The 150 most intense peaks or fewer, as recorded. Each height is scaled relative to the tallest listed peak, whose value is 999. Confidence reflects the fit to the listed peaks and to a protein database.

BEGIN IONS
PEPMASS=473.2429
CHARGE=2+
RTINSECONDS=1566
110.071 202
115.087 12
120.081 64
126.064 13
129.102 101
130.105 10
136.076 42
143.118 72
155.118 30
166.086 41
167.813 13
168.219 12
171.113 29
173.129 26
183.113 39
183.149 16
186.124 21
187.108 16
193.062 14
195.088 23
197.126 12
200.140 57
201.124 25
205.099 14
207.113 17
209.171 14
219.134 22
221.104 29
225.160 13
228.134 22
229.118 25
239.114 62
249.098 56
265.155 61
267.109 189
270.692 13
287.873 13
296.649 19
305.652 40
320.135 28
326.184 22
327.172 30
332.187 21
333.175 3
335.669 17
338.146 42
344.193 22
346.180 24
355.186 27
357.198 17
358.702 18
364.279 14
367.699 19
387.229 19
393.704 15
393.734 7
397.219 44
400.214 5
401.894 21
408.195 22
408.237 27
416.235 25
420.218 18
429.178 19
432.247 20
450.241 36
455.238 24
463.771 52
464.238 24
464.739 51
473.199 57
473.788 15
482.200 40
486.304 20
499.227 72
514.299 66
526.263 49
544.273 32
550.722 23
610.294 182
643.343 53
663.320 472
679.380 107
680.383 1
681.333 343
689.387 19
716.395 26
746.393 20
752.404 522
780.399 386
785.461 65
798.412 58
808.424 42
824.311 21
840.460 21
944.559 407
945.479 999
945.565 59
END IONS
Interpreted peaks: y1 +F at 166.086 | y2 +V at 265.155 | y7 at 679.380 | y8 +E at 808.424 | b2 +HE at 267.109 | b3 +A at 338.146 | b5 +SG at 482.200 | b6 +K at 610.294 | b6^2 at 305.652 | b7 +A at 681.333 | b8 +V at 780.399 | b2-H2O at 249.098 | b3-H2O at 320.135 | b6-H2O^2 at 296.649 | b7-H2O at 663.320 | a2 at 239.114 | a8 at 752.404 | precursor-H2O^2 at 464.238 | precursor at 945.479 | ASGK internal at 344.193 | imm. H at 110.071 | imm. F at 120.081 | y7 isotope at 680.383
Shortlist:
  HEASGKAVF [99%]
Elemental formula: C42H64N12O13
Monoisotopic mass: 944.4716 Da
Precursor mass error: -0.4 ppm
Bond coverage: 7 of 8
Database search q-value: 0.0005
From protein: Argininosuccinate lyase (ASL, P04424)
Position in protein: 388-396
Organism: Homo sapiens
Precursor neutral mass: 944.471 Da
Residues the ladder does not order: S4-G5

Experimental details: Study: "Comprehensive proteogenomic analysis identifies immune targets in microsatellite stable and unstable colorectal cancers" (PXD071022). The sample derives from Homo sapiens. Conditions of this sample: material: primary tumor tissue (colon); clinical group: colorectal signet ring cell carcinoma; extract: HLA class I peptides (W6/32 immunoprecipitation). There was no protease digestion in this experiment. Instrument of acquisition: Orbitrap Ascend.